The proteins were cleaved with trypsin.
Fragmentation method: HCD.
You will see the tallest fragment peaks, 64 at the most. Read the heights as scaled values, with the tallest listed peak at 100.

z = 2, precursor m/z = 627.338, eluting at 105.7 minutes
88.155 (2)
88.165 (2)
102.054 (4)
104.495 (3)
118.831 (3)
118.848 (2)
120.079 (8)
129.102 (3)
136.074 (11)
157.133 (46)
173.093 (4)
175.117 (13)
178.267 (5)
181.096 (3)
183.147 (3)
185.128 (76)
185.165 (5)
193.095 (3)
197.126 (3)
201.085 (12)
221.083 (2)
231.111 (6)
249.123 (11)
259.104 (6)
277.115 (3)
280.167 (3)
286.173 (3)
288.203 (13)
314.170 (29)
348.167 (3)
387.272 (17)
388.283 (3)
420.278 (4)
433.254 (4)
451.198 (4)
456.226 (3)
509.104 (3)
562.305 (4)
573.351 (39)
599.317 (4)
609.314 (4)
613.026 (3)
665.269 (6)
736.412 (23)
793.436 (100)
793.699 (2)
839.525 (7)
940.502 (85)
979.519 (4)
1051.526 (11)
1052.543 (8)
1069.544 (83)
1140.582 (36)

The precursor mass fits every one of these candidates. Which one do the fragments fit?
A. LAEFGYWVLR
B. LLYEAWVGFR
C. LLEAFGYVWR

A - LAEFGYWVLR. Totals of matched b and y ions: 11 for A, 2 for B and 2 for C.

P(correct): 99%
Peaks accounted for:
102.05 imm. E
120.08 imm. F
136.07 imm. Y
157.13 a2
173.09 AE-CO internal
175.12 y1
185.13 b2
201.09 AE internal
249.12 EF-CO internal
277.12 EF internal
286.17 a3
288.20 y2
314.17 b3
387.27 y3
562.31 YWVL internal
573.35 y4
736.41 y5
793.44 y6
940.50 y7
1051.53 y8-H2O
1069.54 y8
1140.58 y9